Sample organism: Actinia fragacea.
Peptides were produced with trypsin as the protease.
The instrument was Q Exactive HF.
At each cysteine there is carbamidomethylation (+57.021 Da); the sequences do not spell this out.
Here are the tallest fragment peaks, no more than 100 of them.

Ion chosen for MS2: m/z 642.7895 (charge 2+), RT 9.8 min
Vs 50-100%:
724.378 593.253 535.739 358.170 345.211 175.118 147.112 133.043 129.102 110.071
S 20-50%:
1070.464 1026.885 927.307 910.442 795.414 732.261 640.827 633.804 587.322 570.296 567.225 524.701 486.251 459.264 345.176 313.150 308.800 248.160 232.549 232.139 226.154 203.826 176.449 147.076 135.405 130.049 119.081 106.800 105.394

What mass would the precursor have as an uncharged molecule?
M = (m/z − 1.00728) × 2 = 1283.564 Da.

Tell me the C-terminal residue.
Arginine, symbol R.

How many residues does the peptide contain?
Residues: 11.

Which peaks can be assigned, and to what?
* 110.071 = immonium H
* 133.043 = immonium C(cam)
* 175.118 = y1
* 232.139 = y2
* 459.264 = y4
* 535.739 = y9^2
* 570.296 = y5-NH3
* 587.322 = y5
* 593.253 = y10^2
* 724.378 = y6
* 795.414 = y7
* 910.442 = y8
* 1070.464 = y9

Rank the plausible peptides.
1. VDCDAHQNIGR, probability 0.99

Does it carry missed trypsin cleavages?
There are none.

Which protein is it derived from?
Endoplasmic reticulum resident protein 44-like (LOC116306711, A0A6P8IZQ9, Actinia tenebrosa), residues 84 to 94.